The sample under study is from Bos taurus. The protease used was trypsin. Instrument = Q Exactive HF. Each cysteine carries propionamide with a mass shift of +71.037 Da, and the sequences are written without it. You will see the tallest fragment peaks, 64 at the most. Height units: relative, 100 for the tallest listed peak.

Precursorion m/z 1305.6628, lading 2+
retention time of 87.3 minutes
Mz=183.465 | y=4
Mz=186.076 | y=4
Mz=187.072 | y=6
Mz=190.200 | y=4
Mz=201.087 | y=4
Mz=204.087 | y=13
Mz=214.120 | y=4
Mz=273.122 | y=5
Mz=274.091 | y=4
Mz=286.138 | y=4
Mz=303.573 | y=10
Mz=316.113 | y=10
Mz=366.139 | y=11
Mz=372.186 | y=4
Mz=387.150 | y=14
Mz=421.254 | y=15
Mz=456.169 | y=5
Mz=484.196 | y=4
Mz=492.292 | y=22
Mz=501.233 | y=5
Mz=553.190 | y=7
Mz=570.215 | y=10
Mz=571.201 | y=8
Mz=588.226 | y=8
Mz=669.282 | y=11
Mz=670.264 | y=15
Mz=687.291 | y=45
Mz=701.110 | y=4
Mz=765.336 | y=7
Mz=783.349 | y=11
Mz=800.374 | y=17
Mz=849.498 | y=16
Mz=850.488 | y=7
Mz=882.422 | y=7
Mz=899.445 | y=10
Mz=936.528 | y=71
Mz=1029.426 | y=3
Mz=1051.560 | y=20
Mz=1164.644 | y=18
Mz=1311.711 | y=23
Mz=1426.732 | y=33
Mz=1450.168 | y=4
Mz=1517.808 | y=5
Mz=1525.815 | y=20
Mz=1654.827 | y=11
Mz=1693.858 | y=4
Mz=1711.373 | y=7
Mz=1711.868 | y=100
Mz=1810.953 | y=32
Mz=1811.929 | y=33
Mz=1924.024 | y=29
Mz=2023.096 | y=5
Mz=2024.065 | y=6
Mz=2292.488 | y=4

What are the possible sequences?
DAEASNVLVGEVDFLDSPFIAFVR
P(correct): 0.99

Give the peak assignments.
- 187.072: b2
- 201.087: int(AE)
- 214.120: int(NV)
- 286.138: int(VGE)
- 316.113: b3
- 372.186: int(ASNV)
- 387.150: b4
- 421.254: y3
- 456.169: b5-18
- 492.292: y4
- 570.215: b6-18
- 571.201: b6-17
- 588.226: b6
- 669.282: b7-18
- 670.264: b7-17
- 687.291: b7
- 783.349: b8-17
- 800.374: b8
- 849.498: y7
- 882.422: b9-17
- 899.445: b9
- 936.528: y8
- 1051.560: y9
- 1164.644: y10
- 1311.711: y11
- 1426.732: y12
- 1525.815: y13
- 1654.827: y14
- 1693.858: y15-18
- 1711.868: y15
- 1810.953: y16
- 1924.024: y17
- 2023.096: y18